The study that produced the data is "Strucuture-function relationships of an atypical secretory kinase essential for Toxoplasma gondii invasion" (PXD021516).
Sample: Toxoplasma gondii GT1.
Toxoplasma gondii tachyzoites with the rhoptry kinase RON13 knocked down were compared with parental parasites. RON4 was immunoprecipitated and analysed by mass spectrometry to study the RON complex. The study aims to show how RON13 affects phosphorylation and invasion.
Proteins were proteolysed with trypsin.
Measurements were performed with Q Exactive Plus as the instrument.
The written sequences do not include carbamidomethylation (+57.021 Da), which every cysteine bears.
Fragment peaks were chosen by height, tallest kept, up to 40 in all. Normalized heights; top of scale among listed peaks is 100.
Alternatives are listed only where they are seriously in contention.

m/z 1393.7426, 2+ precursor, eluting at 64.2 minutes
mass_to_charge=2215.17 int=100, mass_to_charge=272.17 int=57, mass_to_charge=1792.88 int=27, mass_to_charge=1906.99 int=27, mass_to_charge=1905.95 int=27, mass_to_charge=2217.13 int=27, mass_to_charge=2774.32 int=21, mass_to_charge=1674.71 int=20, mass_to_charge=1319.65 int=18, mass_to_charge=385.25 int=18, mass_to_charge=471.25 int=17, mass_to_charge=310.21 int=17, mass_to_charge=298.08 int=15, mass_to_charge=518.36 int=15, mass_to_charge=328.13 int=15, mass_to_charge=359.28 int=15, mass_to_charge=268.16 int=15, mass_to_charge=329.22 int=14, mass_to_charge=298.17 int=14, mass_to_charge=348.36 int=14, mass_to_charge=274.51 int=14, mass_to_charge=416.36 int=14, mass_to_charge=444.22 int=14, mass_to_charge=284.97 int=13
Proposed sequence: SVVNATPVILTQMLDETNQYALLPR
Assignment confidence: 90%
PTMs: none | Monoisotopic mass: 2785.4684 Da | Error: +0.8 ppm | Matched intensity: 51% | Bonds covered: 7 of 24 | Measured neutral mass: 2785.471 Da
Labelled peaks:
mass_to_charge=2215.17 int=100 annotation=y19, mass_to_charge=272.17 int=57 annotation=y2, mass_to_charge=1792.88 int=27 annotation=y15, mass_to_charge=1906.99 int=27 annotation=unassigned, mass_to_charge=1905.95 int=27 annotation=y16, mass_to_charge=2217.13 int=27 annotation=unassigned, mass_to_charge=2774.32 int=21 annotation=unassigned, mass_to_charge=1674.71 int=20 annotation=unassigned, mass_to_charge=1319.65 int=18 annotation=y11, mass_to_charge=385.25 int=18 annotation=y3, mass_to_charge=471.25 int=17 annotation=b5, mass_to_charge=310.21 int=17 annotation=unassigned, mass_to_charge=298.08 int=15 annotation=unassigned, mass_to_charge=518.36 int=15 annotation=unassigned, mass_to_charge=328.13 int=15 annotation=unassigned, mass_to_charge=359.28 int=15 annotation=unassigned, mass_to_charge=268.16 int=15 annotation=b3-H2O, mass_to_charge=329.22 int=14 annotation=unassigned, mass_to_charge=298.17 int=14 annotation=unassigned, mass_to_charge=348.36 int=14 annotation=unassigned, mass_to_charge=274.51 int=14 annotation=unassigned, mass_to_charge=416.36 int=14 annotation=unassigned, mass_to_charge=444.22 int=14 annotation=unassigned, mass_to_charge=284.97 int=13 annotation=unassigned